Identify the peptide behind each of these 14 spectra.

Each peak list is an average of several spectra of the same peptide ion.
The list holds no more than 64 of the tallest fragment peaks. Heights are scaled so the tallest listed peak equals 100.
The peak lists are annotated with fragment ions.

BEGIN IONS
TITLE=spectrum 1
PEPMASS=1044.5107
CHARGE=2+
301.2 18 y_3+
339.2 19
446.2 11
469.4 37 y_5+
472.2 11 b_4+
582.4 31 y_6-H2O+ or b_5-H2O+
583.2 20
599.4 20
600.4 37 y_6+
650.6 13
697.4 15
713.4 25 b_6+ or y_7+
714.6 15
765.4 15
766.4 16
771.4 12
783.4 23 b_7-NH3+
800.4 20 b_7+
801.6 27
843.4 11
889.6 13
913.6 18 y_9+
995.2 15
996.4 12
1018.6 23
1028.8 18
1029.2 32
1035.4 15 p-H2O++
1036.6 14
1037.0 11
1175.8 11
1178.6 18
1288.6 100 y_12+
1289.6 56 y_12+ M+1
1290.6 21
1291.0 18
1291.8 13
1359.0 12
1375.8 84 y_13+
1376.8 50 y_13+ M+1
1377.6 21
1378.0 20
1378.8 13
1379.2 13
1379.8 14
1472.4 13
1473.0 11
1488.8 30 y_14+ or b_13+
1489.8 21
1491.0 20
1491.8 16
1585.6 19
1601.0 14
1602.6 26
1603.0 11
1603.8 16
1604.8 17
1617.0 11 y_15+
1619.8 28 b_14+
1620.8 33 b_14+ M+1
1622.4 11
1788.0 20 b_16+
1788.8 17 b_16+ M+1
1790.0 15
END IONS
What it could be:
* NEDIQLSPFMAEIMPAPGK	99%
PTMs: none
Molecular formula: C92H146N22O29S2
Calculated monoisotopic mass: 2087.0067 Da
Share of listed intensity explained: 48%
Residues whose order the peaks leave open: N1-I4, Q5-L6, P8-M10, A11-I13, P15-A16, P17-K19

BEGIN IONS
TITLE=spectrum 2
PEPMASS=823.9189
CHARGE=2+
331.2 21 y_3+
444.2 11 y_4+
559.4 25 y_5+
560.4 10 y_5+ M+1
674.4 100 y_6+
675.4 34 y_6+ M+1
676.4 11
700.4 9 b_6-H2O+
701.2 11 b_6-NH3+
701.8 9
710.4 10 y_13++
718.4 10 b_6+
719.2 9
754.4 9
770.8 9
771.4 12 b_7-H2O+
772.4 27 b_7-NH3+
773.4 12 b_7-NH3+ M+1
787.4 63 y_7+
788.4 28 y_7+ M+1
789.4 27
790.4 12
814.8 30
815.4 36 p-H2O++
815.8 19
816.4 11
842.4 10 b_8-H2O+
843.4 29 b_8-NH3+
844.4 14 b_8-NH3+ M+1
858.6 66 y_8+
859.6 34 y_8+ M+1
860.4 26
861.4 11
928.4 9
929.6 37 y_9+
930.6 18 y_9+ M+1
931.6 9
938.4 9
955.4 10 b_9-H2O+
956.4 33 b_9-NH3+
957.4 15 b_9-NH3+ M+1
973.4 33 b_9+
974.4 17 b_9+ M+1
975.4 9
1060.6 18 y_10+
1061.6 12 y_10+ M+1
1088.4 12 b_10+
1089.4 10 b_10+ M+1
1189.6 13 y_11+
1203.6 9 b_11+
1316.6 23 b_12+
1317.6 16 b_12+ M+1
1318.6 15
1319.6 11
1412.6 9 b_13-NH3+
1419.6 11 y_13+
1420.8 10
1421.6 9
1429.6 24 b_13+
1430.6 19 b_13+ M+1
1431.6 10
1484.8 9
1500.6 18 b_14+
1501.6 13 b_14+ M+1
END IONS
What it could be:
* NLTEEMAALDDIIAK	99%
PTMs: none
Molecular formula: C70H119N17O26S
Calculated monoisotopic mass: 1645.8233 Da
Share of listed intensity explained: 77%
Residues whose order the peaks leave open: N1-L2, T3-E4

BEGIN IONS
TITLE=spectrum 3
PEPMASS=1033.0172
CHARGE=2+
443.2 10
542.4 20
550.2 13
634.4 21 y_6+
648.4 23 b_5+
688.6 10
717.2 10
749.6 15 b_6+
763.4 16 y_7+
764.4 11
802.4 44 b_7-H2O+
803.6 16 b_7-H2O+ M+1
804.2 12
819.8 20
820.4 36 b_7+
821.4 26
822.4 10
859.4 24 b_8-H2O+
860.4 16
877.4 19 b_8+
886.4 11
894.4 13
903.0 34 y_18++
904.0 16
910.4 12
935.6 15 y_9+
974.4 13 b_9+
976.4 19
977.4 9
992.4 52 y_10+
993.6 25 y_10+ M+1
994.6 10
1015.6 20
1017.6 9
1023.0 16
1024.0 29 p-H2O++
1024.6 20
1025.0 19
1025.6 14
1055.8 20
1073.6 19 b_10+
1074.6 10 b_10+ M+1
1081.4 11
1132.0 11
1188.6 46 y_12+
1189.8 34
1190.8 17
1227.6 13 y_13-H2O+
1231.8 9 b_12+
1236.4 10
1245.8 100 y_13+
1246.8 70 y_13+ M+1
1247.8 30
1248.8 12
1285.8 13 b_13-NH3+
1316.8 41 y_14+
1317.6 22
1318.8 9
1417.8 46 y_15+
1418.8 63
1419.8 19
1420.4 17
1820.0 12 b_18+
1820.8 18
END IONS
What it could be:
* FIC(+57.02)QVTAGPVGTAESATEVK	99%
PTMs: carbamidomethylation on C3
Molecular formula: C89H145N23O31S
Calculated monoisotopic mass: 2064.0198 Da
Share of listed intensity explained: 54%
Residues whose order the peaks leave open: F1-I2, C3-V5, S15-E18, V19-K20

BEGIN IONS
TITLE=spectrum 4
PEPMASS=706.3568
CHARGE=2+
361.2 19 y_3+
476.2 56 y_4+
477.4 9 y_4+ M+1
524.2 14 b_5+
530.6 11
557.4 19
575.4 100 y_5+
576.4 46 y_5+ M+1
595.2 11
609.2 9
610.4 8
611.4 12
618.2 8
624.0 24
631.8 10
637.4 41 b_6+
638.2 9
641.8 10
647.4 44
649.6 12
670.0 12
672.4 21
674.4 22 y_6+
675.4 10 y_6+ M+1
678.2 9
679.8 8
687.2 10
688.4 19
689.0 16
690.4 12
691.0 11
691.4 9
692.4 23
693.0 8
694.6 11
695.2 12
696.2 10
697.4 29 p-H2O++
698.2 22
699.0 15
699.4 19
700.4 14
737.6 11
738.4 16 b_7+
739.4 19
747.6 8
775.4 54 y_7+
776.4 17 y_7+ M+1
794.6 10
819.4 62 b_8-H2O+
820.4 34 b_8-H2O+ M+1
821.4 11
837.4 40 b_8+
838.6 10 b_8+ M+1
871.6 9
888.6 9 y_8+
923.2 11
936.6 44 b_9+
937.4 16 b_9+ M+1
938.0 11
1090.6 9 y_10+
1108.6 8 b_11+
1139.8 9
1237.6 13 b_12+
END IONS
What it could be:
* Q(-17.03)PLSDITVVDGER	99%
PTMs: cyclisation to pyroglutamate on Q1
Molecular formula: C60H98N16O23
Calculated monoisotopic mass: 1410.6991 Da
Share of listed intensity explained: 55%
Residues whose order the peaks leave open: Q1-L3, S4-D5

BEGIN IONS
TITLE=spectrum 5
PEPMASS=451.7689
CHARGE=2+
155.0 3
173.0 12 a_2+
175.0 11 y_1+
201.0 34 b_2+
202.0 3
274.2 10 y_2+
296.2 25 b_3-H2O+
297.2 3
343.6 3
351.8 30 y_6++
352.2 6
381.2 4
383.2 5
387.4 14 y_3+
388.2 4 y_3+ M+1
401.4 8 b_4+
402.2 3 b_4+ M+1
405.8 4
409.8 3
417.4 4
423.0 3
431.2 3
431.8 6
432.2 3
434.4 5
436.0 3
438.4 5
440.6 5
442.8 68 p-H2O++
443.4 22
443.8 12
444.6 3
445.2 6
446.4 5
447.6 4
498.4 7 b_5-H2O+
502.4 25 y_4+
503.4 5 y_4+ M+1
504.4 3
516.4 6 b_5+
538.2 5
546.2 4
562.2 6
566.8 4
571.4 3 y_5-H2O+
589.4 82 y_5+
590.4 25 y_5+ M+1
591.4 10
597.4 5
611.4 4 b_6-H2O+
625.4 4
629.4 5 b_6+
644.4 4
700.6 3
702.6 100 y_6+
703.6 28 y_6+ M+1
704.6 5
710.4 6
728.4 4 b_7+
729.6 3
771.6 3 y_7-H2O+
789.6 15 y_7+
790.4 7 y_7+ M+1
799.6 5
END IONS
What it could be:
* LSISDLVR	99%
PTMs: none
Molecular formula: C39H71N11O13
Calculated monoisotopic mass: 901.5233 Da
Share of listed intensity explained: 74%
Residues whose order the peaks leave open: none

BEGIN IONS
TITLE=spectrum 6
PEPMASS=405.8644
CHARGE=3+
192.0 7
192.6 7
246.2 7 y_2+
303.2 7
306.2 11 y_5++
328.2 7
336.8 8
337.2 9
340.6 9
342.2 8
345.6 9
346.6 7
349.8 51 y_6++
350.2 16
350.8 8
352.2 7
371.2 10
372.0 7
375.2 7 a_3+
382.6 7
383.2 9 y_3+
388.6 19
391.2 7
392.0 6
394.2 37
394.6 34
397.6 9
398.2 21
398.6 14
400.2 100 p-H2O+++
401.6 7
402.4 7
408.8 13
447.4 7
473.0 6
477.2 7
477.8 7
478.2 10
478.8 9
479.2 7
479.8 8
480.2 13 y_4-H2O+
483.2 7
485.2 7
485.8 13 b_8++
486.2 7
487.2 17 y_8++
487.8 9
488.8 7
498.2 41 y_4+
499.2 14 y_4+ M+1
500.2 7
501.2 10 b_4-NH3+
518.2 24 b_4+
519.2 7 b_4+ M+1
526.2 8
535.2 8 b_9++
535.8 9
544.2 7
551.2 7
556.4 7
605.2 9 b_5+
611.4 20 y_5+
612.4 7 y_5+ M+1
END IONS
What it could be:
* NKC(+57.02)DSLDHVK	99%
PTMs: carbamidomethylation on C3
Molecular formula: C49H82N16O18S
Calculated monoisotopic mass: 1214.5714 Da
Share of listed intensity explained: 45%
Residues whose order the peaks leave open: N1-K2, C3-D4

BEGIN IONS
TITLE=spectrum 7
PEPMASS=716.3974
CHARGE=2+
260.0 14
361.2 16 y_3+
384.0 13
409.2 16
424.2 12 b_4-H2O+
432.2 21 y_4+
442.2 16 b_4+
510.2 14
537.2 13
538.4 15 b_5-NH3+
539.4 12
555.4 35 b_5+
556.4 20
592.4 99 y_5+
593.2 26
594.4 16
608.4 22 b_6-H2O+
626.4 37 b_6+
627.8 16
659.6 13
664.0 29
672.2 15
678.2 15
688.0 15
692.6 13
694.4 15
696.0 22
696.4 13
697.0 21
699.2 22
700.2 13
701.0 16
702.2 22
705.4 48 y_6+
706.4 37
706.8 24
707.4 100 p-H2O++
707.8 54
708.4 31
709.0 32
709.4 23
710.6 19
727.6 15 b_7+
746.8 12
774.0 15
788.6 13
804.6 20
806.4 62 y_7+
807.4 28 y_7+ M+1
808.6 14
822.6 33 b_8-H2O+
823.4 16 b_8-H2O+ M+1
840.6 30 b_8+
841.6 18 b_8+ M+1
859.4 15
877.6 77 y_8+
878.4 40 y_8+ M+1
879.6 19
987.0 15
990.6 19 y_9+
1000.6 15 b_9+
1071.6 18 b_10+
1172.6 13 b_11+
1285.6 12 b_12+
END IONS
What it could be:
* LAEQLATLC(+57.02)ATLK	99%
PTMs: carbamidomethylation on C9
Molecular formula: C62H110N16O20S
Calculated monoisotopic mass: 1430.7803 Da
Share of listed intensity explained: 52%
Residues whose order the peaks leave open: L1-Q4

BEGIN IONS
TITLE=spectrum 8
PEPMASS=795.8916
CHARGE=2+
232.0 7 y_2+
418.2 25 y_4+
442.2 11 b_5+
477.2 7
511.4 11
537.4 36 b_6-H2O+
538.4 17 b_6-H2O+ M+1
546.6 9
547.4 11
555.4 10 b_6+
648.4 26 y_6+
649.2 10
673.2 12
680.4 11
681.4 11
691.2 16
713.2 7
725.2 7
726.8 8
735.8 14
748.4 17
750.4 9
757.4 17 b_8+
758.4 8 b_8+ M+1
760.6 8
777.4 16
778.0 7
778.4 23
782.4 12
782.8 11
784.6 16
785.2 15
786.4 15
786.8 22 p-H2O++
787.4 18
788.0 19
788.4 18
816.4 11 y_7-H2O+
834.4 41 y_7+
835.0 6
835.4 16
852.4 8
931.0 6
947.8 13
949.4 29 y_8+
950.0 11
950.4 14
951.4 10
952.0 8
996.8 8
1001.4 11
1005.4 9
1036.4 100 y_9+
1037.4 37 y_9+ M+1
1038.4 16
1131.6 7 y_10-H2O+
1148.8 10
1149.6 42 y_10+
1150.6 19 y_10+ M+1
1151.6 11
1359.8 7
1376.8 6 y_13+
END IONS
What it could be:
* LTGGLLSDWTEGEGR	99%
PTMs: none
Molecular formula: C68H107N19O25
Calculated monoisotopic mass: 1589.7686 Da
Share of listed intensity explained: 48%
Protein: Aspartate dehydrogenase domain-containing protein (aspdh, Q66I59)
Residues whose order the peaks leave open: L1-T2, G3-L5, T10-E11, G12-E13, G14-R15

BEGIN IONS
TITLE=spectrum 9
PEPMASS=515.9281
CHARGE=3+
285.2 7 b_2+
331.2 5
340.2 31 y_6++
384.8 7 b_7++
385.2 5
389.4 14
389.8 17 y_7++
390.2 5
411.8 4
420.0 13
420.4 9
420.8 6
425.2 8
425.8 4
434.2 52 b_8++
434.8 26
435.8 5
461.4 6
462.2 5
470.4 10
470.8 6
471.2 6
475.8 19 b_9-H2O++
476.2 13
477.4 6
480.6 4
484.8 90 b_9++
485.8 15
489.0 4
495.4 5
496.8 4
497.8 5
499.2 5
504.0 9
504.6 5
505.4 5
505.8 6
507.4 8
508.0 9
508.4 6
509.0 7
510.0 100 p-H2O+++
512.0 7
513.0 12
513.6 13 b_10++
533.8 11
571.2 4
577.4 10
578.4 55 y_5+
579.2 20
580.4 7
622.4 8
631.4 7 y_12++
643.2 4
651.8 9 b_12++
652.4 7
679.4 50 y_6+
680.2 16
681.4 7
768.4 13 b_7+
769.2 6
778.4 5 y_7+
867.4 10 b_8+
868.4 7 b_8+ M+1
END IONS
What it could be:
* FHPVTGEVTGNYPK	90%
PTMs: none
Molecular formula: C71H104N18O21
Calculated monoisotopic mass: 1544.7623 Da
Share of listed intensity explained: 57%
Residues whose order the peaks leave open: F1-H2, P3-E7, N11-Y12, P13-K14

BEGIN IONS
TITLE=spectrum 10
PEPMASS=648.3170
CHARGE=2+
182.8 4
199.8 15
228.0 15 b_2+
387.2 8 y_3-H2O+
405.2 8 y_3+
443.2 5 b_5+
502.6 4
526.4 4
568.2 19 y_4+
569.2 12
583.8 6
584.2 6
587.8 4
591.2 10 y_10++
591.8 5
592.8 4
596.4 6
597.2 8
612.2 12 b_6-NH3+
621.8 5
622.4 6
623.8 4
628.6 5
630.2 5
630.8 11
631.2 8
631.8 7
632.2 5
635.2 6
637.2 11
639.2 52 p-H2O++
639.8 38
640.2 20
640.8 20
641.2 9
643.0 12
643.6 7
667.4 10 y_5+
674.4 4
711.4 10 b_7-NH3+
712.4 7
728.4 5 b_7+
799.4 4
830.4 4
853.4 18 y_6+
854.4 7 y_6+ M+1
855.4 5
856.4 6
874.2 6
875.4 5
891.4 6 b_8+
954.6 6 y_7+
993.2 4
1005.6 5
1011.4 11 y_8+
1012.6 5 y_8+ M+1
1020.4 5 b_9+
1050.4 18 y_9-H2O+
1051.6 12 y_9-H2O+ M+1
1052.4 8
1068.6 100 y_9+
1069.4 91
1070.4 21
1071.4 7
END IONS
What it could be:
* NIGGTWVYEEK	99%
PTMs: none
Molecular formula: C59H86N14O19
Calculated monoisotopic mass: 1294.6194 Da
Share of listed intensity explained: 44%
Residues whose order the peaks leave open: E10-K11

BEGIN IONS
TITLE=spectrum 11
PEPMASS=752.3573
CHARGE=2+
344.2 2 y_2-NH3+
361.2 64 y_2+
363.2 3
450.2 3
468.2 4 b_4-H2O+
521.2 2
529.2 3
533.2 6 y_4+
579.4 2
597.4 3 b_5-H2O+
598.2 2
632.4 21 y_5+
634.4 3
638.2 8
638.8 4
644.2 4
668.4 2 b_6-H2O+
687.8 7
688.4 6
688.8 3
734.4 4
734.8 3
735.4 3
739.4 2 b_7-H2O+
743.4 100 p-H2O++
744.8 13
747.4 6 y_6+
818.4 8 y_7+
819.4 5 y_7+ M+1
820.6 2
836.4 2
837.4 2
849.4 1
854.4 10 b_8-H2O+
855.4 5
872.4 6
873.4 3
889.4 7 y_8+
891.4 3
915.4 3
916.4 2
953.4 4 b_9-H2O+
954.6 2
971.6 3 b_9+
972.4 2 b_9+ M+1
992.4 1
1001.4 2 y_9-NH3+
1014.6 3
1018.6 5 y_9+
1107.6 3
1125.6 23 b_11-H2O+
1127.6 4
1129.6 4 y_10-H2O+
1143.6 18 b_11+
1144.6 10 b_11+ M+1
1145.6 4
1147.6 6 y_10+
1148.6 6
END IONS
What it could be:
* EVKEEAADVGDWR	99%
PTMs: none
Molecular formula: C64H98N18O24
Calculated monoisotopic mass: 1502.7001 Da
Share of listed intensity explained: 72%
Residues whose order the peaks leave open: E1-K3, G10-D11, W12-R13

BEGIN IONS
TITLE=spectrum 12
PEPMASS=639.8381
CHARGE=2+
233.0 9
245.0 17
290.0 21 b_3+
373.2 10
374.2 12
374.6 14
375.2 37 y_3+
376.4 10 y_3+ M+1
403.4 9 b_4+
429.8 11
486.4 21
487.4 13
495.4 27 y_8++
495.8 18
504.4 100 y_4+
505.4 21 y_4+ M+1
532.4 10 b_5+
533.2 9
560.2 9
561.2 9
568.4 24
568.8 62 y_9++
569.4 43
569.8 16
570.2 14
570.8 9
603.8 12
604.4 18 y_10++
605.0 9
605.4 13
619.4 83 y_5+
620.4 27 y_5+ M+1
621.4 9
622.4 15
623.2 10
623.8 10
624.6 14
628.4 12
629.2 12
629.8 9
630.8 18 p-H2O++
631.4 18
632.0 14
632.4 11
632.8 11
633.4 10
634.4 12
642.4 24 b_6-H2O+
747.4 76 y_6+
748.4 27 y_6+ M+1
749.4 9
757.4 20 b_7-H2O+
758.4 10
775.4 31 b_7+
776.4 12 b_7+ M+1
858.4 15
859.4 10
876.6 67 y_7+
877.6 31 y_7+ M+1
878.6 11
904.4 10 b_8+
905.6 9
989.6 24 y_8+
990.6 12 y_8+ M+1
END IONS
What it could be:
* AAFLEKDESIR	99%
PTMs: none
Molecular formula: C56H91N15O19
Calculated monoisotopic mass: 1277.6616 Da
Share of listed intensity explained: 60%
Residues whose order the peaks leave open: S9-R11

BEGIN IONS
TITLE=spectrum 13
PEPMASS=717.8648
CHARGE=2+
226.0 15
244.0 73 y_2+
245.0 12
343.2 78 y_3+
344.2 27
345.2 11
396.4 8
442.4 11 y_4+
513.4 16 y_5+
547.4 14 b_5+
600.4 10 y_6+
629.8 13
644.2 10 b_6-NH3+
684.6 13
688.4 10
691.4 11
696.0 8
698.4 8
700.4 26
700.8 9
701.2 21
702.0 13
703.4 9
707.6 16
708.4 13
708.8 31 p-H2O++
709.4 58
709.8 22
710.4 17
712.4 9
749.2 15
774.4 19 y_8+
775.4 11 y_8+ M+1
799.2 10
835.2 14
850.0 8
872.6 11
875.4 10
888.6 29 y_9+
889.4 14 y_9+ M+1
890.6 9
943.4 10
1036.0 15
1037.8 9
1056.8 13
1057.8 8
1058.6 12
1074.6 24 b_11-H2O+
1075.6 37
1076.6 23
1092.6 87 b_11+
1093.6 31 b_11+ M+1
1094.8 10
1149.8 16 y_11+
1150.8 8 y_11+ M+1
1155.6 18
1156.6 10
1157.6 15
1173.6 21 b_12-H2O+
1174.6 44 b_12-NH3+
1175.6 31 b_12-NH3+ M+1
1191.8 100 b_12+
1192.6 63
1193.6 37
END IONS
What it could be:
* GVENFNSSSAVVPK	99%
PTMs: none
Molecular formula: C62H99N17O22
Calculated monoisotopic mass: 1433.7151 Da
Share of listed intensity explained: 49%
Residues whose order the peaks leave open: G1-E3, N4-F5, P13-K14

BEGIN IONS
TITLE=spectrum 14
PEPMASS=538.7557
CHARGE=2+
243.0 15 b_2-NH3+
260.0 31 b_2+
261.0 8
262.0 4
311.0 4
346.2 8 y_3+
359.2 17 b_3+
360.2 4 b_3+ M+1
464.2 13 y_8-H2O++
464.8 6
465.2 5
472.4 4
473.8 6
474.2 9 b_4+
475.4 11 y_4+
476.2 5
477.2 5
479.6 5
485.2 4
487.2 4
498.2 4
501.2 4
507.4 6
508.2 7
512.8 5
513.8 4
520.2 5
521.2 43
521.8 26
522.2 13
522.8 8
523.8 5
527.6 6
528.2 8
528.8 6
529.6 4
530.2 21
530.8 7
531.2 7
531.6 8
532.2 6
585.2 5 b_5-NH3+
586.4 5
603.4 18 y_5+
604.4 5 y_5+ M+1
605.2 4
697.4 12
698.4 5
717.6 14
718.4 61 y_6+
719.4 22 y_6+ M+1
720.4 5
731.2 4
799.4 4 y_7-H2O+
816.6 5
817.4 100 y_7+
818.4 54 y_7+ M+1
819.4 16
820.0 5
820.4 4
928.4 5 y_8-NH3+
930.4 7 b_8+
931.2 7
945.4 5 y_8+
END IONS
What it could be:
* MQVDQEAQK	99%
PTMs: none
Molecular formula: C43H73N13O17S
Calculated monoisotopic mass: 1075.4968 Da
Share of listed intensity explained: 53%
Residues whose order the peaks leave open: A7-Q8

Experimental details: In terms of species, the sample is from Danio rerio. Fragmentation was carried out by CID. Fragment masses are of low resolution, good to about 0.5 m/z.